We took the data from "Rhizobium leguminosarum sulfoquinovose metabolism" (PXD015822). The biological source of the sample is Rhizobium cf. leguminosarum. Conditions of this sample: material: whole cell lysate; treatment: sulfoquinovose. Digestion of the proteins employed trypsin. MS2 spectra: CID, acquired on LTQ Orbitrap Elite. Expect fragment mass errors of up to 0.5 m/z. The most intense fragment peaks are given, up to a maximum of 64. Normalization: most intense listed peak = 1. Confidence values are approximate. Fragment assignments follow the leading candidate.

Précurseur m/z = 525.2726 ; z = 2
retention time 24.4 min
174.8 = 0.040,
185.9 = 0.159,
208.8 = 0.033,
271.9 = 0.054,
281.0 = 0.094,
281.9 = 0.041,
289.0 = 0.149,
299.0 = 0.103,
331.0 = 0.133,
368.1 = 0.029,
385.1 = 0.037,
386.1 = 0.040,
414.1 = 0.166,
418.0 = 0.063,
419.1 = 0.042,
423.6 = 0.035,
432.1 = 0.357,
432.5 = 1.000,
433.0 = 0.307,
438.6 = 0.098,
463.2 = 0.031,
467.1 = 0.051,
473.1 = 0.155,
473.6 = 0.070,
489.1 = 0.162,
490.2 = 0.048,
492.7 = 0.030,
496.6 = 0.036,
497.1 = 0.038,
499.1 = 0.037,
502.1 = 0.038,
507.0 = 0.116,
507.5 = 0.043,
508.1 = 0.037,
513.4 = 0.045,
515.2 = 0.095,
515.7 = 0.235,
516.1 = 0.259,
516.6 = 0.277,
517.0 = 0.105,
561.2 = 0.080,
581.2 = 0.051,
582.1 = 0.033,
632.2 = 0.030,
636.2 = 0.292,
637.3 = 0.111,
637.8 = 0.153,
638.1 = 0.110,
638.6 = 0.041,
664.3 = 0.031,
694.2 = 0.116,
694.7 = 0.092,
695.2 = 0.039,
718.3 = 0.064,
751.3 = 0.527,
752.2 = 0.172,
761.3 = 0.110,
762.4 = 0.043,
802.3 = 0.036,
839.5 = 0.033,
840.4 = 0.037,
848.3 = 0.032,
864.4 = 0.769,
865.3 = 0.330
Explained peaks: y2 (289.0); y3 (418.0); y4 (489.1); y5 (636.2); y6 (751.3); y7 (864.4); y7 2+ (432.5); y8 2+ (496.6); b2 (185.9); b3 (299.0); b4 (414.1); b5 (561.2); b6 (632.2); b7 (761.3); b3-H2O or b5 2+ (281.0); parent-H2O 2+ (516.1); y4 M+1 (490.2); y5 M+1 (637.3); y6 M+1 (752.2); b7 M+1 (762.4); y7 M+1 (865.3)
Plausible peptides:
1. GKLDFAENR - 0.99
Chemical formula: C45H72N14O15 | Intensity explained: 57% | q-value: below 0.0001 | Neutral mass: 1048.531 Da